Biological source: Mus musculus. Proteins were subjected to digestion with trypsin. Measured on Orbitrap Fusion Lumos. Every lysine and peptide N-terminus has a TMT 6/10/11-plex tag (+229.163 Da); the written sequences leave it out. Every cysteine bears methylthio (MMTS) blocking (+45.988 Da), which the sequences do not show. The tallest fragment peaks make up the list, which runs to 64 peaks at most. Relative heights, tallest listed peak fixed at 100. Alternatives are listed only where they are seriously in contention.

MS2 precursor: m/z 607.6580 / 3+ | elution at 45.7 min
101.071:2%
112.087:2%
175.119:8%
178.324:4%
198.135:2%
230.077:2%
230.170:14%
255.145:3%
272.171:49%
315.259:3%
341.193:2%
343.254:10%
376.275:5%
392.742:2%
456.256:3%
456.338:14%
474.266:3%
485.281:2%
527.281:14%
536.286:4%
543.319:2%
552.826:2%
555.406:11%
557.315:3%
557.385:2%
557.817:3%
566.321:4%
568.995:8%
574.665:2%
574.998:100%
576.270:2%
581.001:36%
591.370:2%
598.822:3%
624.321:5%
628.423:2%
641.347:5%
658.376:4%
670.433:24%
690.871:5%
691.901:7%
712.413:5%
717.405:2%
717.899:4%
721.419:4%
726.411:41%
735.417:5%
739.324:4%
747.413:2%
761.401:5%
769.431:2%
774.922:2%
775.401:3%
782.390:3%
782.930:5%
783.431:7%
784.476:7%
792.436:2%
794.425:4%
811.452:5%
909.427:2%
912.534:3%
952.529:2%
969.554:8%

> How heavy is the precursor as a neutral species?
1819.952 Da, i.e. (m/z − 1.00728) × 3.

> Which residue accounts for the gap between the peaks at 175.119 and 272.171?
With a residue mass of 97.053, proline (P) matches the gap of 97.052.

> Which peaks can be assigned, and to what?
{"y1 +R": 175.119, "y2 +P": 272.171, "y6": 739.324, "y8 +GL": 909.427, "y10²⁺ +NQ": 576.270, "b1 +L": 343.254, "b2 +L": 456.338, "b3 +V": 555.406, "b4 +D": 670.433, "b5 +N": 784.476, "b6 +Q": 912.534, "b7 +G": 969.554, "b11²⁺": 691.901, "b12²⁺ +S[+79.9663]": 775.401, "y2-NH3": 255.145, "y3-H3PO4": 341.193, "y6-H3PO4": 641.347, "y8-H3PO4": 811.452, "y10-H3PO4²⁺": 527.281, "y13-H3PO4²⁺": 690.871, "b7-NH3": 952.529, "b12-H3PO4²⁺": 726.411, "a1": 315.259, "p-H3PO4³⁺": 574.998, "internal DN": 230.077, "Q immonium": 101.071, "R-NH3 immonium": 112.087, "cleaved tag": 230.170}

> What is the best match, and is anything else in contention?
LLVDNQGLSGRS[+79.9663]PR
Certainty: very strong

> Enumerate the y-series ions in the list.
y1, y2, y6, y8 and y10.

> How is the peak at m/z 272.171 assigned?
m/z 272.171: y2, the last 2 residues (PR), charge 1+.